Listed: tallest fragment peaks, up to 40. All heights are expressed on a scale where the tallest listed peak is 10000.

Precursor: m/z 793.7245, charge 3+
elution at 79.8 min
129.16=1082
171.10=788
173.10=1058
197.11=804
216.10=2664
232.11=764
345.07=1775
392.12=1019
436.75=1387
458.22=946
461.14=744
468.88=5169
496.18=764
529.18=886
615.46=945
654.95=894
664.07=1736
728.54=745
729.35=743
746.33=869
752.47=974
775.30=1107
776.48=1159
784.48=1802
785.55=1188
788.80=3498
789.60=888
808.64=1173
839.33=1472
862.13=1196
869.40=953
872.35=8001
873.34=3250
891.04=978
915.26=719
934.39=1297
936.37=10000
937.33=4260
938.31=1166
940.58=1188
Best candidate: SQELAKEGFGPLSVPSQQSSM(ox)R [fairly confident]
Matched intensity: 45%
Source protein: Rab11 family-interacting protein 5 (Rab11fip5, Q6ZQ33)
Neutral mass: 2378.152 Da
Residues the ladder does not order: S1-Q2, E7-V14, S16-Q18, S19-R22
Matched peaks: [(496.18, "y4"), (839.33, "y7 +SQQ"), (936.37, "y8 +P"), (468.88, "y8^2+"), (862.13, "y16^2+"), (216.10, "b2 +SQ"), (345.07, "b3 +E"), (173.10, "b3^2+"), (458.22, "b4 +L"), (529.18, "b5 +A"), (392.12, "y3-NH3"), (869.40, "b17-H2O^2+"), (937.33, "y8 isotope")]

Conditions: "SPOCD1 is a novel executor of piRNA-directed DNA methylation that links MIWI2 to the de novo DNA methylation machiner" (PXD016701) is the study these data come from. The sample originates from Mus musculus. Sample details: material: foetal testis; time: embryonic day 16.5; genotype: Spocd1 HA-tagged (Spocd1HA/+); treatment: benzonase; extract: anti-HA immunoprecipitation. The protease used was trypsin. Fragmentation by HCD; spectra measured on Orbitrap Fusion Lumos. Expect fragment mass errors of up to 0.5 m/z.